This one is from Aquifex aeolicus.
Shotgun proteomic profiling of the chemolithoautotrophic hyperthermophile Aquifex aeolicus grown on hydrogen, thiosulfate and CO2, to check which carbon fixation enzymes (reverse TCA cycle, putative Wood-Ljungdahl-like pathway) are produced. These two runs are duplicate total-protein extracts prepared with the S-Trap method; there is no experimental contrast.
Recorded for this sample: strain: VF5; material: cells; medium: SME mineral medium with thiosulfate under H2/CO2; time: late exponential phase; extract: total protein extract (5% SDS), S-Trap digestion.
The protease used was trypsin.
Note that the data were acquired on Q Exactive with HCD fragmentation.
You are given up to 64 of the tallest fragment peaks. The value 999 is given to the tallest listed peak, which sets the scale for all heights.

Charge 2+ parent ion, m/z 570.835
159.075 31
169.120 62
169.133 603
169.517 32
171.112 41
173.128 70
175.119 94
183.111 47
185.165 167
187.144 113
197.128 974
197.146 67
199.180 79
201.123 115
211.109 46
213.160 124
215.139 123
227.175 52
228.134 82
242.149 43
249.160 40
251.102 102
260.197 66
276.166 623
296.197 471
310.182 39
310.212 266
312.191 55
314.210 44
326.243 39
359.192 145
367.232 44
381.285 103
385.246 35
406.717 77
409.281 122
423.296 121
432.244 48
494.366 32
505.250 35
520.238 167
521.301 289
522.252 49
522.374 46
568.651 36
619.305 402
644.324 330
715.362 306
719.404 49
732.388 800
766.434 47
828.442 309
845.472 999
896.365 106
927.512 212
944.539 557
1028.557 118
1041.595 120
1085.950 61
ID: VPVIIVEDTR 0.99
Modifications: none
Formula: C51H89N13O16
Theoretical neutral mass: 1139.6550 Da
Share of listed intensity explained: 76%
Bond coverage: 8 of 9
Protein match: UDP-N-acetylmuramoyl-L-alanyl-D-glutamate--2,6-diaminopimelate ligase (murE, O67631)
Protein positions: 74-83
Observed mass: 1139.655 Da
Stretches of unproven order: E7-D8
Fragment assignments: 845.472 y7, 197.128 b2, 732.388 y6, 276.166 y2, 169.133 a2, 944.539 y8, 296.197 b3, 619.305 y5, 828.442 y7-NH3, 715.362 y6-NH3, 521.301 y9++, 310.212 int PVI, 927.512 y8-NH3, 520.238 y4, 185.165 int VI-CO, 213.160 int VI, 409.281 b4, 423.296 int PVII, 1041.595 y9, 381.285 a4, 175.119 y1, 199.180 int II-CO, 227.175 int II, 326.243 int VII
Apparently also in the isolation window: ITVIAPDGDLK [z=2] - 215.139 b2, 260.197 y2, 314.210 b3, 432.244 y4, 644.324 y6, 1028.557 y10